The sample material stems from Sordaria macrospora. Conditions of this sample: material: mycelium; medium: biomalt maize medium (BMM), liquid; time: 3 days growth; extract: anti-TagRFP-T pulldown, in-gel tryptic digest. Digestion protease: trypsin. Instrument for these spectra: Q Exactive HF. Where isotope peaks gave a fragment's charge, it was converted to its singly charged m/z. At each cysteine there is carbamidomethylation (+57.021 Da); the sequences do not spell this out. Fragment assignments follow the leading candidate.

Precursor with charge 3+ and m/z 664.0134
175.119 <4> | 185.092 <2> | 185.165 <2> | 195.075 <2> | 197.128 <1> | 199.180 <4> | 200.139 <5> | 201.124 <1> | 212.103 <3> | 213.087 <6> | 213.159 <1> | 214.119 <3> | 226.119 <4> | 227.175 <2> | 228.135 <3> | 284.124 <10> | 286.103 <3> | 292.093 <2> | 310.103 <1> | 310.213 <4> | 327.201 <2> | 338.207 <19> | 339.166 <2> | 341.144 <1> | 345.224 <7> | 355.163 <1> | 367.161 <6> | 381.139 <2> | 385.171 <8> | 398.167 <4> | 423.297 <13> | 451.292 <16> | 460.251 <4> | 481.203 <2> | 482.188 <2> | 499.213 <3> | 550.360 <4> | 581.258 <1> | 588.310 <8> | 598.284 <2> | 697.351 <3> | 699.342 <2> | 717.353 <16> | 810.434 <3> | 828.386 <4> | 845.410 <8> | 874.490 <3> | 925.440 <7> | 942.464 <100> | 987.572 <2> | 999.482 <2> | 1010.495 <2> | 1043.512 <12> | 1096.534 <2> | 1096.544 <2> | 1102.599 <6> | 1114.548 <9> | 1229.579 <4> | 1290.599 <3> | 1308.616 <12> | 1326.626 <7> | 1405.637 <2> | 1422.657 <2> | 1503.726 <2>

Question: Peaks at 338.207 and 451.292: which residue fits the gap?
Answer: A gap of 113.085 fits leucine or isoleucine (L/I), residue mass 113.084.

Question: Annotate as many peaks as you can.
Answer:
y1: 175.12
y3: 345.22
y4: 460.25
y5: 588.31
y6: 717.35
y7: 845.41
y8: 942.46
y9: 1043.51
y10: 1114.55
y11: 1229.58
y12: 1326.63
b3: 338.21
b4: 451.29
b5: 550.36
y6-H2O: 699.34
y7-NH3: 828.39
y8-NH3: 925.44
y10-H2O: 1096.53
y12-H2O: 1308.62
y13-H2O: 1422.66
a2: 197.13
a3: 310.21
a4: 423.30
internal PD-CO: 185.09
internal IV-CO: 185.17
internal LL-CO: 199.18
internal NP: 212.10
internal PD: 213.09
internal IV: 213.16
internal VN: 214.12
internal PQ: 226.12
internal LL: 227.18
internal PDA: 284.12
internal IVN: 327.20
internal PQE: 355.16
internal PDAT: 385.17
internal NPDA: 398.17

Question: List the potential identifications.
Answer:
#1 (-17.03)-QLLIVNPDATPQEQDAVR | 99%

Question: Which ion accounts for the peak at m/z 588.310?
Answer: The identity of the m/z 588.310 peak is y5: the last 5 residues (QDAVR), charge 1+.

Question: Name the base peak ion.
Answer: The annotation at m/z 942.464 is y8, which stands for the last 8 residues (PQEQDAVR), charge 1+.

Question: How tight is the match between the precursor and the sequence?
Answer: The calculated m/z comes out at 664.0128, for an error of +0.8 ppm.